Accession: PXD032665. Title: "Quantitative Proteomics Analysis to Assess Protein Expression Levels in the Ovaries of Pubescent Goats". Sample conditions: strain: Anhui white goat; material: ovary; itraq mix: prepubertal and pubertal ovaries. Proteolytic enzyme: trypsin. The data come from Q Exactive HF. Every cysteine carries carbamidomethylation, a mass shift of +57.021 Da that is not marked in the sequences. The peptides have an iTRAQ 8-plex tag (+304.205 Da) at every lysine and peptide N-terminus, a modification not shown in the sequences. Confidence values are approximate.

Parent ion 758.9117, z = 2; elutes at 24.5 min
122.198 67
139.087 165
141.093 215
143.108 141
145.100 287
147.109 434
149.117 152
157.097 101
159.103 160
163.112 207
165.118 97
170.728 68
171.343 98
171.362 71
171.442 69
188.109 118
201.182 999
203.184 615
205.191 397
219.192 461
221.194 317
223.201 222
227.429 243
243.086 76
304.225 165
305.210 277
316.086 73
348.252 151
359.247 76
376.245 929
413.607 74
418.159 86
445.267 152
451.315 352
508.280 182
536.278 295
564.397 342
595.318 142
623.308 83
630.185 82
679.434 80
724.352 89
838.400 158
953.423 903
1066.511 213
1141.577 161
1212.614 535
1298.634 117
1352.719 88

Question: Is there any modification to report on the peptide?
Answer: No, none to report.

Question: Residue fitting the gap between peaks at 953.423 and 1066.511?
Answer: The residue matching the gap of 113.088 is leucine or isoleucine (L/I), residue mass 113.084.

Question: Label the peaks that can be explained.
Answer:
305.21 tag ion
348.25 a1
376.25 b1
451.32 y1
508.28 a2
536.28 b2
564.40 y2
595.32 a3
623.31 b3
679.43 y3
724.35 b4
838.40 b5
953.42 b6
1066.51 b7
1141.58 y7

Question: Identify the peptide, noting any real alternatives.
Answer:
* ACSTNDLK - 0.99

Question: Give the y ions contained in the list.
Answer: y1, y2, y3 and y7.